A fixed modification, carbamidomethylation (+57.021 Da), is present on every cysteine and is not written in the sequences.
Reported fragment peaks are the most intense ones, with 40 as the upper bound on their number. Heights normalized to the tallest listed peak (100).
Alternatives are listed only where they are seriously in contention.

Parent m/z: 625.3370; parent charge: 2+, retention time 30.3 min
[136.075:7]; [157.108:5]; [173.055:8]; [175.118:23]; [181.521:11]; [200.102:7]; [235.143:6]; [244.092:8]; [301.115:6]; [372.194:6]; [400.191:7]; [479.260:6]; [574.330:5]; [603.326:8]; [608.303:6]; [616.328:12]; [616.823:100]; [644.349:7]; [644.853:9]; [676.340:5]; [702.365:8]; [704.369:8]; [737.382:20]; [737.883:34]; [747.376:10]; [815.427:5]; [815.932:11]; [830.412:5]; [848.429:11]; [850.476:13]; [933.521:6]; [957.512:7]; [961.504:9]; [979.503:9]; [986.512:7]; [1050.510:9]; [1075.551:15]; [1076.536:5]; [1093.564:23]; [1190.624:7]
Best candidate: RNEYLATLNR
Posterior probability: 0.99
Matched intensity: 57%; Cleavages seen: 7 of 9; Protein match: protein disulfide-isomerase (TGME49_249270, S8G9U7); Residues: 438-447; Neutral mass: 1248.659 Da
Identified fragments: [(175.118, "y1"), (574.330, "y5"), (850.476, "y7"), (1093.564, "y9"), (400.191, "b3"), (676.340, "b5"), (747.376, "b6"), (848.429, "b7"), (961.504, "b8"), (1075.551, "b9"), (157.108, "y1-H2O"), (1076.536, "y9-NH3"), (830.412, "b7-H2O"), (372.194, "a3"), (616.328, "p-H2O^2"), (616.823, "p-NH3^2"), (244.092, "NE internal"), (136.075, "imm. Y")]

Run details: The material is from Toxoplasma gondii ME49. Recorded for this sample: strain: ME49; extract: in-gel tryptic digest. The protein sample was treated with trypsin for digestion. Mass spectrometer used: Orbitrap Eclipse.